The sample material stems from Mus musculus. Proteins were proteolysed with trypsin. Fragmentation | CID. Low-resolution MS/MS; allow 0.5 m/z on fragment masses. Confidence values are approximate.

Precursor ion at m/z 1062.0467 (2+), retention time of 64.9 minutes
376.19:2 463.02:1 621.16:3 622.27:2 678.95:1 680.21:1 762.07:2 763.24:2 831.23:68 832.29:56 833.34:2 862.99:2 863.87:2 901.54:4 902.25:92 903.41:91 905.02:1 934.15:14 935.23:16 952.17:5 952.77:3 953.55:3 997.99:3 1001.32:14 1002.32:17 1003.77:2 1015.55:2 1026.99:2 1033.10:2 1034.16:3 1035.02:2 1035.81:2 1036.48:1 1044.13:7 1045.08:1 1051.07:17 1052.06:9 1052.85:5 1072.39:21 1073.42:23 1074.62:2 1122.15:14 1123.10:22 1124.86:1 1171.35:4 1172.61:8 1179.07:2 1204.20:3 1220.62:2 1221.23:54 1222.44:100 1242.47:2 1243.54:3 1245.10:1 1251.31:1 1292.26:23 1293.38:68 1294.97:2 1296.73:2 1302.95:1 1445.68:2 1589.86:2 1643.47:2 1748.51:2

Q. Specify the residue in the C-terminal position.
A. K (lysine).

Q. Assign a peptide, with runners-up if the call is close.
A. (ac)-SSNC(cam)TSTTAVAVAPLSASK(tmt), 0.99

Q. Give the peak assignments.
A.
| m/z | ion |
|---|---|
| 463.02 | y2 |
| 621.16 | y4 |
| 678.95 | b6 |
| 762.07 | b7-H2O |
| 831.23 | y6 |
| 862.99 | b8-H2O |
| 863.87 | b8-H2O iso1 |
| 902.25 | y7 |
| 934.15 | b9-H2O |
| 952.17 | b9 |
| 1001.32 | y8 |
| 1033.10 | b10-H2O |
| 1034.16 | b10-NH3 |
| 1051.07 | b10 |
| 1052.06 | b10 iso1 |
| 1072.39 | y9 |
| 1122.15 | b11 |
| 1171.35 | y10 |
| 1204.20 | b12-NH3 |
| 1221.23 | b12 |
| 1242.47 | y11 |
| 1292.26 | b13 |
| 1643.47 | b17-NH3 |

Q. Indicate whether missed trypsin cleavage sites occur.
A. Count: 0.

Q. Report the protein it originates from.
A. Phosphatidylinositol 5-phosphate 4-kinase type-2 beta (Pip4k2b, Q80XI4), residues 2 to 20.